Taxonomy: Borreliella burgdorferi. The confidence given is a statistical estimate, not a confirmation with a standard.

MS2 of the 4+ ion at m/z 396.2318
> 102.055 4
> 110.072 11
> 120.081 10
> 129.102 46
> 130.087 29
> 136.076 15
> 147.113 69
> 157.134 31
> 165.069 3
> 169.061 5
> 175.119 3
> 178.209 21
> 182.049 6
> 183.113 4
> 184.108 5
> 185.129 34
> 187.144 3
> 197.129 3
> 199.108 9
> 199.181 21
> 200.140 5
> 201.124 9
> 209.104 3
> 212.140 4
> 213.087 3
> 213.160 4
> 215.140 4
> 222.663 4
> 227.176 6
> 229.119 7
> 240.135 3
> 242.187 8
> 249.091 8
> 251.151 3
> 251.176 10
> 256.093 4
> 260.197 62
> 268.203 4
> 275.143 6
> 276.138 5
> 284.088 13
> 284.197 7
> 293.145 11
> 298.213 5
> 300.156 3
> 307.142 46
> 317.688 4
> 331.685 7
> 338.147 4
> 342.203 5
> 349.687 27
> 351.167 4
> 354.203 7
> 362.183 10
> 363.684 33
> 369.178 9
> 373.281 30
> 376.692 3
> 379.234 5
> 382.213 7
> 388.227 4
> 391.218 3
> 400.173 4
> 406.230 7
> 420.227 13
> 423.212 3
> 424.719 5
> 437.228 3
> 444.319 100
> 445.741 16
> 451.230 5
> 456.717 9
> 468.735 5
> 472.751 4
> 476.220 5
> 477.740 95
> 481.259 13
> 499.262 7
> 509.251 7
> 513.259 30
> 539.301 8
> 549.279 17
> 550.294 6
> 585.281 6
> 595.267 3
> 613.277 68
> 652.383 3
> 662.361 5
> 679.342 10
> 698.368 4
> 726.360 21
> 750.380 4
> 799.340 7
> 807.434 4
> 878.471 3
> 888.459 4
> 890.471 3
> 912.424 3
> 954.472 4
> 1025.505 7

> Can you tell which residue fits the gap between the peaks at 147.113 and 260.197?
Between the peaks lies a gap of 113.084, matching leucine or isoleucine (L/I), for which the residue mass is 113.084.

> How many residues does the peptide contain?
Residues: 14.

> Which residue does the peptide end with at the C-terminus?
Lysine, written K.

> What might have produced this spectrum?
M(+15.99)KEAHIIDAIALIK
Match confidence: near certain, 99%

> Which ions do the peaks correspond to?
102.055 = immonium E, 110.072 = immonium H, 129.102 = y1-H2O+, 130.087 = y1-NH3+, 147.113 = y1+, 157.134 = int AI-CO, 185.129 = int AI, 187.144 = y3++, 199.181 = int II-CO, 201.124 = int ID-CO, 209.104 = int AH, 212.140 = b2-CH4SO+, 222.663 = y4++, 227.176 = int II, 229.119 = int ID, 242.187 = y2-H2O+, 251.151 = int HI, 260.197 = y2+, 276.138 = b2+, 298.213 = int IAL, 300.156 = int IDA, 307.142 = b5++, 338.147 = int EAH, 342.203 = int IID, 363.684 = b6++, 373.281 = y3+, 420.227 = b7++, 444.319 = y4+, 451.230 = int EAHI, 468.735 = b8-H2O++, 476.220 = b4+, 477.740 = b8++, 513.259 = b9++, 549.279 = b5-CH4SO+, 585.281 = a5+, 595.267 = b5-H2O+, 613.277 = b5+, 662.361 = b6-CH4SO+, 698.368 = a6+, 726.360 = b6+, 890.471 = b8-CH4SO+, 954.472 = b8+, 1025.505 = b9+

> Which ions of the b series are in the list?
b2, b4, b5, b6, b7, b8 and b9.

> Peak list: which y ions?
y1, y2, y3 and y4.